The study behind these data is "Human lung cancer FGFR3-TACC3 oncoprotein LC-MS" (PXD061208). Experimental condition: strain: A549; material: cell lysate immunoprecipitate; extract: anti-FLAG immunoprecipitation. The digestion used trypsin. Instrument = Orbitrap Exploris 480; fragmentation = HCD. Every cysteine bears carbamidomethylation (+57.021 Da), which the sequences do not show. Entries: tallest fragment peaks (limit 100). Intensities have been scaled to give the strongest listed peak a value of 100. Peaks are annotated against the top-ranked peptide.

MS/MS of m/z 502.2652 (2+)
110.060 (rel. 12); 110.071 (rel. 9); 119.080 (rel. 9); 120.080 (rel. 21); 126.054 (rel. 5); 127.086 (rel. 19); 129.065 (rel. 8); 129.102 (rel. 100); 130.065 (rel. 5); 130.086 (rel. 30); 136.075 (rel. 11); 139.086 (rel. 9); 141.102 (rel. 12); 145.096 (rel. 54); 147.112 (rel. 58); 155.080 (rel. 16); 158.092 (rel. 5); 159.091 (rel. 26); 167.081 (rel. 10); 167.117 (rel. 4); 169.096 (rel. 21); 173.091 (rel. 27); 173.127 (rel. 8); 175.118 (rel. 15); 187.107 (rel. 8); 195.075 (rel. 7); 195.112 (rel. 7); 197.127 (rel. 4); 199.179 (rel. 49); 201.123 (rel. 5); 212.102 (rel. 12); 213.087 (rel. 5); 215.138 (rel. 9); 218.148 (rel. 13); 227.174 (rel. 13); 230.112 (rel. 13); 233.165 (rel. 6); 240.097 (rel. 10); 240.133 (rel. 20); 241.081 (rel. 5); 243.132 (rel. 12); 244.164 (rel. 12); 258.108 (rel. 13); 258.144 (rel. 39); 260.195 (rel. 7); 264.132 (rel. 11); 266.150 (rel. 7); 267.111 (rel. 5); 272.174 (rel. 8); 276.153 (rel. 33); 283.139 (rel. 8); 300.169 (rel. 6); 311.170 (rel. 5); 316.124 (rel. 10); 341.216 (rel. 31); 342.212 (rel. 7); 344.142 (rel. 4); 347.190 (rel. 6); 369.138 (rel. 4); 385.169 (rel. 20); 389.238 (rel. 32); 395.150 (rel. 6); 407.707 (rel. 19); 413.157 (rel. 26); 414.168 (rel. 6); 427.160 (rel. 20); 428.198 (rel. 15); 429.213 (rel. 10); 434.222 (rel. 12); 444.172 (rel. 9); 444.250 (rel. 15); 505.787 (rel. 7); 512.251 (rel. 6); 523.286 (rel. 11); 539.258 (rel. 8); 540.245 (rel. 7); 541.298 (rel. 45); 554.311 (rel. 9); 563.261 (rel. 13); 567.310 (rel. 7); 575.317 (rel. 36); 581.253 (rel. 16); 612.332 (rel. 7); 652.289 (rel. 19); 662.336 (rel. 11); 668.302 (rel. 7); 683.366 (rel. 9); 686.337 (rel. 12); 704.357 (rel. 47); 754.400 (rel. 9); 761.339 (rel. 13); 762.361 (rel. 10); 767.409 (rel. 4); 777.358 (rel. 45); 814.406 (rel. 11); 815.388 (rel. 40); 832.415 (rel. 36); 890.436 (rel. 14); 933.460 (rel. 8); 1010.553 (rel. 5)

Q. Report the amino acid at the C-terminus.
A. K (lysine).

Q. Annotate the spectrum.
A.
y1	147.11
y2	218.15
y3	347.19
y4	434.22
y5	563.26
y6	662.34
y7	777.36
y8	890.44
b2	227.17
y1-18	129.10
y1-17	130.09
y2-17	201.12
a2	199.18

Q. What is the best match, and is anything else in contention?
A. LLDVESEAK
ID confidence: confident
Probably co-isolated: ATQEWLEK (2+, m/z 502.75): b2 173.09, y2 276.15, y3 389.24, y4 575.32, y5 704.36, y6 832.42, y7 933.46